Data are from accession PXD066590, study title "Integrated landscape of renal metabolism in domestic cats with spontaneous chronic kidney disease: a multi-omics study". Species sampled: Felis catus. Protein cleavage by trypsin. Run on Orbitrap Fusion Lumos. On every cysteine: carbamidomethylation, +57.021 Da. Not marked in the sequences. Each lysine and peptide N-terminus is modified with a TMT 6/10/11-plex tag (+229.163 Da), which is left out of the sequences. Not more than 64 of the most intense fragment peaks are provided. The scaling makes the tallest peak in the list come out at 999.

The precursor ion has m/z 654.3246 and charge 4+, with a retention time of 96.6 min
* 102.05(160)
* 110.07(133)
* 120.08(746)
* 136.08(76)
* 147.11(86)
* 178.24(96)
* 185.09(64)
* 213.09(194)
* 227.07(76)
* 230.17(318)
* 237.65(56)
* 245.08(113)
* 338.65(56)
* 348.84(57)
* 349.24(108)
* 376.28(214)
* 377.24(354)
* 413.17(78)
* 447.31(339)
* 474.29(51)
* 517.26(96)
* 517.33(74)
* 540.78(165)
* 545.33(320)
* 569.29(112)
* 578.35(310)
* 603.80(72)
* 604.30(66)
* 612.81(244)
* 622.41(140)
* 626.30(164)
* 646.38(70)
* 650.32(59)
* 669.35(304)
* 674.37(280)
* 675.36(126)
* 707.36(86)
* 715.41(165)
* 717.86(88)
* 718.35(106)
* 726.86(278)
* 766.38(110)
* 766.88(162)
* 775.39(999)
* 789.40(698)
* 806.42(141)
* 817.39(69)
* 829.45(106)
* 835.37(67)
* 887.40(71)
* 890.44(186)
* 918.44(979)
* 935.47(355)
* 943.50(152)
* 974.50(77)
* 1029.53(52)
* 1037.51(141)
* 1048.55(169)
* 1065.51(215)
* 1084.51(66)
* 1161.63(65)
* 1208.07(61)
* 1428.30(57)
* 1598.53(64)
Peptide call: FPAEDEFPDLSGHNNHMAK
ID confidence: confident
Modifications: only the fixed ones; Calculated mass: 2613.2688 Da; Error: +0.2 ppm; Intensity explained: 80%; Bonds covered: 18 of 18; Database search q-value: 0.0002; Protein's organism: Felis catus; Measured neutral mass: 2613.269 Da; Order not shown by the fragments: none
Ions assigned:
y12++ 775.39
b6 918.44
imm. F 120.08
b5 789.40
b1 377.24
y2 447.31
b3 545.33
intact tag 230.17
y3 578.35
y10++ 669.35
b4 674.37
y11++ 726.86
y9++ 612.81
b7 1065.51
y1 376.28
internal PD 213.09
a6 890.44
y7++ 540.78
y4 715.41
y12-NH3++ 766.88
imm. E 102.05
y6 943.50
a7 1037.51
imm. H 110.07
internal ED 245.08
y8++ 569.29
y12-H2O++ 766.38
a1 349.24
y11-NH3++ 718.35
y5 829.45
y12+++ 517.26
y11-H2O++ 717.86
internal PAED 413.17
internal ED-H2O 227.07
a3 517.33
y9-H2O++ 603.80
a4 646.38
y9-NH3++ 604.30
internal PD-CO 185.09
b2 474.29